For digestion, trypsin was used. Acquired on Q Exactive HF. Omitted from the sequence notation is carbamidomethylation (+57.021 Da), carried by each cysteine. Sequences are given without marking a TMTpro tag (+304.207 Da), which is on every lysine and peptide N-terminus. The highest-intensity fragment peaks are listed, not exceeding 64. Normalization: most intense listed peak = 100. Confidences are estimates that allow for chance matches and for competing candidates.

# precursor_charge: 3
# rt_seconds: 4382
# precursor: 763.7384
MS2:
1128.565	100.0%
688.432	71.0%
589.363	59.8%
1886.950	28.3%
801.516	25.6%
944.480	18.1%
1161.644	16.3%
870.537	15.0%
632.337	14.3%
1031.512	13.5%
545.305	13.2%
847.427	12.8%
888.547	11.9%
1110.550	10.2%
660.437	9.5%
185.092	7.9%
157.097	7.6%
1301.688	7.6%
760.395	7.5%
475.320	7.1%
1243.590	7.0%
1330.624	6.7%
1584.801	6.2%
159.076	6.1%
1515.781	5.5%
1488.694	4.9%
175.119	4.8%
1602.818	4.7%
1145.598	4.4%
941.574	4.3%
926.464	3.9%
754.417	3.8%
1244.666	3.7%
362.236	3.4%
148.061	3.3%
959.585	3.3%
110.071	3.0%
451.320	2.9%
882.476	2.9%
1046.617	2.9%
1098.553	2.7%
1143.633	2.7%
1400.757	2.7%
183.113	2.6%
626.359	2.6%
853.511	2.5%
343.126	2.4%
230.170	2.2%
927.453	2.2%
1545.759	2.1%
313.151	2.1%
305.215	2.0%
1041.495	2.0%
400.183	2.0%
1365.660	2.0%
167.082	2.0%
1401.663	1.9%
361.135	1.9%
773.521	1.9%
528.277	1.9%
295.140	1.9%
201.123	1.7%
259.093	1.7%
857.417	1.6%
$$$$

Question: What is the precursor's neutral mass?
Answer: The expression (m/z − 1.00728) × 3 evaluates to 2288.193 Da.

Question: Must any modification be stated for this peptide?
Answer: No reportable modification.

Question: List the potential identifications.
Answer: GLNVLSASDPSPSQSPSSVR
P(correct): 99%
Other contenders: nothing close

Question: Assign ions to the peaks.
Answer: 157.097 -> PS-CO internal | 159.076 -> SA internal | 167.082 -> PS-H2O internal | 175.119 -> y1 | 183.113 -> LS-H2O internal | 185.092 -> PS internal | 201.123 -> LS internal | 295.140 -> PSQ-H2O internal | 305.215 -> intact tag | 313.151 -> PSQ internal | 361.135 -> SASD internal | 362.236 -> b1 | 400.183 -> SPSQ internal | 475.320 -> b2 | 528.277 -> y5-NH3 | 545.305 -> y5 | 589.363 -> b3 | 632.337 -> y6 | 660.437 -> a4 | 688.432 -> b4 | 760.395 -> y7 | 773.521 -> a5 | 801.516 -> b5 | 847.427 -> y8 | 870.537 -> b6-H2O | 888.547 -> b6 | 926.464 -> y9-H2O | 927.453 -> y9-NH3 | 941.574 -> b7-H2O | 944.480 -> y9 | 959.585 -> b7 | 1031.512 -> y10 | 1046.617 -> b8 | 1110.550 -> y11-H2O | 1128.565 -> y11 | 1143.633 -> b9-H2O | 1161.644 -> b9 | 1243.590 -> y12 | 1330.624 -> y13 | 1401.663 -> y14 | 1488.694 -> y15

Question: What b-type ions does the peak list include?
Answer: b1, b2, b3, b4, b5, b6, b7, b8 and b9.

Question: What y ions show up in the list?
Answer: y1, y5, y6, y7, y8, y9, y10, y11, y12, y13, y14 and y15.